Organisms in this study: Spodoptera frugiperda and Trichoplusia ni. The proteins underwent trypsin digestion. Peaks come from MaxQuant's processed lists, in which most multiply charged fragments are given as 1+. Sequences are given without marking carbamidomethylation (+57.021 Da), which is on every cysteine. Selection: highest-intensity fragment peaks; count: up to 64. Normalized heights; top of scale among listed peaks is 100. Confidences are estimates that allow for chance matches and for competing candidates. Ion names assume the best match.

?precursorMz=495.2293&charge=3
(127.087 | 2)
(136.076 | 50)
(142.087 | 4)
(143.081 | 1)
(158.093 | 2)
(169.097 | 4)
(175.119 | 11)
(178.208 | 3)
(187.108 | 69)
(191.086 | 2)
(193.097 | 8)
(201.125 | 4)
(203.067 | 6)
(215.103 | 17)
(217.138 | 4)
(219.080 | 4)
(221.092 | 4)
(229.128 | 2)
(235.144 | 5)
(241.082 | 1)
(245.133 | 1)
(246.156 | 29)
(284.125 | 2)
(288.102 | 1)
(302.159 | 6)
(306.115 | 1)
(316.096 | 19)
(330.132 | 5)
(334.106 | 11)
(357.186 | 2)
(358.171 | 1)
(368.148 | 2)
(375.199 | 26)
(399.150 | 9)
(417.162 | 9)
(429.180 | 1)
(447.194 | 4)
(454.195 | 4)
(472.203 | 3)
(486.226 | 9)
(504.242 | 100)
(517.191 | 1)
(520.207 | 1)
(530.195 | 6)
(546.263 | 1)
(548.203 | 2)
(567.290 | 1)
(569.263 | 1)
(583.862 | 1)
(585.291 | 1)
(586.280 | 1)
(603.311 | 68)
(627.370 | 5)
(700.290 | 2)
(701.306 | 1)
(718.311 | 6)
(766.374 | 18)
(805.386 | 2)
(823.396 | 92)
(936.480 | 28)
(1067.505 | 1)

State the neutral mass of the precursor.
From (m/z − 1.00728) × 3 we get 1482.666 Da.

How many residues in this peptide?
13 amino acid residues.

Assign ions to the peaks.
136.076 = immonium Y; 158.093 = y1-NH3+; 175.119 = y1+; 187.108 = a2+; 191.086 = SM-CO internal; 193.097 = GY-CO internal; 203.067 = DS internal; 215.103 = b2+; 217.138 = ML-CO internal; 219.080 = SM internal; 221.092 = GY internal; 229.128 = y2-NH3+; 245.133 = ML internal; 246.156 = y2+; 302.159 = y5++; 316.096 = DSM-H2O internal; 330.132 = b3+; 334.106 = DSM internal; 357.186 = y3-H2O+; 358.171 = y3-NH3+; 375.199 = y3+; 399.150 = b4-H2O+; 417.162 = b4+; 447.194 = DSML internal; 504.242 = y4+; 520.207 = a5+; 530.195 = b5-H2O+; 548.203 = b5+; 569.263 = y10-NH3++; 586.280 = y5-NH3+; 603.311 = y5+; 718.311 = b7+; 766.374 = y6+; 805.386 = y7-H2O+; 823.396 = y7+; 936.480 = y8+

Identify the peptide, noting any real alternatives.
DVDSMLGYVEEAR
Chance of being right: 99%

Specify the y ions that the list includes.
y1, y2, y3, y4, y5, y6, y7 and y8.